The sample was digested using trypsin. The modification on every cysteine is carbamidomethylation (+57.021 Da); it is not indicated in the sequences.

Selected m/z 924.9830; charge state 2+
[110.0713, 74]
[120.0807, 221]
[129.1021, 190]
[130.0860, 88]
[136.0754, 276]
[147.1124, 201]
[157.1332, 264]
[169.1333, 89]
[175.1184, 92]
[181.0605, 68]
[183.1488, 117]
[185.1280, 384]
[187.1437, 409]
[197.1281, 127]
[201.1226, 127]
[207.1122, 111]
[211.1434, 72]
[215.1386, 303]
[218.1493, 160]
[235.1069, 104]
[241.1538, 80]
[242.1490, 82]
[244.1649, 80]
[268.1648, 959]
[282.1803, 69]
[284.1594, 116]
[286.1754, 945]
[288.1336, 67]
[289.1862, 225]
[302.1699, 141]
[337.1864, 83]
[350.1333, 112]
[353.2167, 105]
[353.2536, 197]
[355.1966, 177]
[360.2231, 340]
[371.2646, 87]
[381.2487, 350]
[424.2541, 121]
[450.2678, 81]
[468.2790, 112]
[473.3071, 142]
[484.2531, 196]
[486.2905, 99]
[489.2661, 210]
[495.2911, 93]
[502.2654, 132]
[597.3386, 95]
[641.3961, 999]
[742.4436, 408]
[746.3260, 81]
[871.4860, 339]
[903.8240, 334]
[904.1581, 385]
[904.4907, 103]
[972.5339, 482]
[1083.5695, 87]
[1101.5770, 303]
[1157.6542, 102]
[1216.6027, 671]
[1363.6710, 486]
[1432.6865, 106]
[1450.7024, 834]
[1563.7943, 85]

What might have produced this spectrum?
ALTISFDETETPALAAAK
Confidence in the match: confident
Next best: none in contention

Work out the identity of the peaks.
m/z 120.0807: immonium F
m/z 129.1021: y1-H2O
m/z 130.0860: y1-NH3
m/z 147.1124: y1
m/z 157.1332: a2
m/z 185.1280: b2
m/z 187.1437: int LT-CO
m/z 197.1281: int LT-H2O
m/z 201.1226: y2-NH3
m/z 207.1122: int SF-CO
m/z 215.1386: int LT
m/z 218.1493: y2
m/z 235.1069: int SF
m/z 268.1648: b3-H2O
m/z 282.1803: int PAL
m/z 284.1594: int TIS-H2O
m/z 286.1754: b3
m/z 289.1862: y3
m/z 302.1699: int TIS
m/z 350.1333: int SFD
m/z 353.2167: int PALA
m/z 360.2231: y4
m/z 381.2487: b4-H2O
m/z 424.2541: int PALAA
m/z 468.2790: b5-H2O
m/z 473.3071: y5
m/z 486.2905: b5
m/z 495.2911: int PALAAA
m/z 641.3961: y7
m/z 742.4436: y8
m/z 871.4860: y9
m/z 972.5339: y10
m/z 1083.5695: y11-H2O
m/z 1101.5770: y11
m/z 1216.6027: y12
m/z 1363.6710: y13
m/z 1432.6865: y14-H2O
m/z 1450.7024: y14
m/z 1563.7943: y15

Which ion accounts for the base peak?
The peak at m/z 641.3961 is the ion y7, which here means the last 7 residues (PALAAAK), charge 1+.